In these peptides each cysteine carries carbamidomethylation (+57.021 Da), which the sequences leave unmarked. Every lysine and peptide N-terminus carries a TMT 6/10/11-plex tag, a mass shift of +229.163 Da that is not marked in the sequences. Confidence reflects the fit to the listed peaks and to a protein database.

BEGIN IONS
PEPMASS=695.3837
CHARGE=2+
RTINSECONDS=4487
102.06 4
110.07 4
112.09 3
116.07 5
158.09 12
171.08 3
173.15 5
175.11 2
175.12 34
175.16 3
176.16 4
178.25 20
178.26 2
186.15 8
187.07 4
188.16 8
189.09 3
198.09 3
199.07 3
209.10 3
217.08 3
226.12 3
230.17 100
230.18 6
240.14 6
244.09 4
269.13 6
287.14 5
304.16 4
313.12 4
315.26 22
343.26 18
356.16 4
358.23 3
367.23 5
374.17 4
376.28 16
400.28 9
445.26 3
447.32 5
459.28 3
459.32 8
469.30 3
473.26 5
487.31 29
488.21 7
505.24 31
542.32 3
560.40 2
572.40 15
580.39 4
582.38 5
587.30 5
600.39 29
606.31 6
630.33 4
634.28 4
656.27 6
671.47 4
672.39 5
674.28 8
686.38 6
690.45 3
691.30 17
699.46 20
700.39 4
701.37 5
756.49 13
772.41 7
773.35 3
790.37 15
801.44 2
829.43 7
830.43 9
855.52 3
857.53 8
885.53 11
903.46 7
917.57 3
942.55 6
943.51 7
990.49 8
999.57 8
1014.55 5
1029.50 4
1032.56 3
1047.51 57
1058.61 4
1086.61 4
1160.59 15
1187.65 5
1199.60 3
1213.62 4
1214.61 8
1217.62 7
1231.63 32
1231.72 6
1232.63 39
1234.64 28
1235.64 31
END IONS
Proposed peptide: IGSIVGEGGSER (near certain, 99%)
Modified residues: only the fixed ones | Calculated monoisotopic mass: 1388.7462 Da | Explained intensity: 58% | Bonds covered: 11 of 11 | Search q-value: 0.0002 | Protein: Beta-galactosidase/beta-glucuronidase-like protein (Dhaf_4077, B8FT70) | Order taken from the database: none
Annotation: {"cleaved tag": 230.17, "y11": 1047.51, "y1": 175.12, "y5": 505.24, "b4": 600.39, "b3": 487.31, "a1": 315.26, "b5": 699.46, "b1": 343.26, "y7": 691.30, "a4": 572.40, "y8": 790.37, "b6": 756.49, "y1-NH3": 158.09, "b7": 885.53, "b2": 400.28, "b9": 999.57, "y10": 990.49, "a7": 857.53, "a3": 459.32, "y7-NH3": 674.28, "y9": 903.46, "y5-NH3": 488.21, "prec-H2O²⁺": 686.38, "b8": 942.55, "y2-NH3": 287.14, "b4-H2O": 582.38, "immonium E": 102.06, "y11-H2O": 1029.50, "a5": 671.47, "int(GE)": 187.07, "y2": 304.16, "y6": 634.28, "a10": 1058.61, "y3-NH3": 374.17, "int(GEG)": 244.09, "b10": 1086.61, "int(SE-H2O)": 199.07, "immonium R-NH3": 112.09, "b3-H2O": 469.30, "int(SE-CO)": 189.09, "y8-NH3": 773.35, "int(SE)": 217.08}

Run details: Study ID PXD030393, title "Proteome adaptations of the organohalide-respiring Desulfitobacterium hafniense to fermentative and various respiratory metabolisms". Organism(s): Desulfitobacterium hafniense DCB-2. Conditions of this sample: strain: DCB-2; material: cells; extract: OFF-Gel peptide fraction; fraction: 02. The proteins underwent trypsin digestion. Data were collected with HCD fragmentation on Orbitrap Fusion Lumos.